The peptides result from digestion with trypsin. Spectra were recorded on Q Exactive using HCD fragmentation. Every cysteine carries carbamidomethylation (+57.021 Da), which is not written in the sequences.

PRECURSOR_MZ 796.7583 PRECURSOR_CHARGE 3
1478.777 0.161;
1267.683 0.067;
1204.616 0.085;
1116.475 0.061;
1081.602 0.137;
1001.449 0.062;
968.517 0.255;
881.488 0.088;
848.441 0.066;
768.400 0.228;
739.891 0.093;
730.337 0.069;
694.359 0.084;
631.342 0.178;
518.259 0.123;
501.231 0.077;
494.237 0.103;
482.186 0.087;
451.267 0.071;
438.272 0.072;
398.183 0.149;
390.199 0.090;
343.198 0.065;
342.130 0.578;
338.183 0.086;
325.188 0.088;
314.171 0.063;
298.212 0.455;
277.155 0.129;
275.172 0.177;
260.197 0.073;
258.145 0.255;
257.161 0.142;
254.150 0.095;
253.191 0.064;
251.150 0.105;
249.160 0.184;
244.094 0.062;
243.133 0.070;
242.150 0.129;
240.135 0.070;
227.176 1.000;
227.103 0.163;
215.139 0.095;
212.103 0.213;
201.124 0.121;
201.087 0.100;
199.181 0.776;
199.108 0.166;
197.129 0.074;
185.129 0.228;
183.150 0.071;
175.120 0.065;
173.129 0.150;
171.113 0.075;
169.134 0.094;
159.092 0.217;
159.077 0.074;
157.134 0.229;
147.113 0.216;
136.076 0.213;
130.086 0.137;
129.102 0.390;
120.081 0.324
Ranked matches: {"LLALGTPEDPNWLSLHLQDQK": "very high"}
PTMs: none | Chemical formula: C108H170N28O33 | Error: +1.9 ppm | Matched intensity: 77% | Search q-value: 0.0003 | Observed mass: 2387.253 Da | Order not shown by the fragments: L4-D9, P10-N11
Assignments:
129.102: y1-H2O
130.086: y1-NH3
147.113: y1
157.134: int LA-CO
159.077: int GT
159.092: imm W
171.113: int LG
173.129: int LS-CO
185.129: int LA
199.108: int TP
199.181: a2
201.124: int LS
212.103: int PN
227.103: int PE
227.176: b2
242.150: int LQ
244.094: int QD
251.150: int LH
257.161: y2-H2O
258.145: y2-NH3
275.172: y2
298.212: b3
338.183: int SLH
342.130: int PED
343.198: int ALGT
390.199: y3
398.183: int PNW
451.267: int LSLH
494.237: int HLQD
501.231: y4-NH3
518.259: y4
631.342: y5
739.891: y12++
768.400: y6
881.488: y7
968.517: y8
1081.602: y9
1267.683: y10
1478.777: y12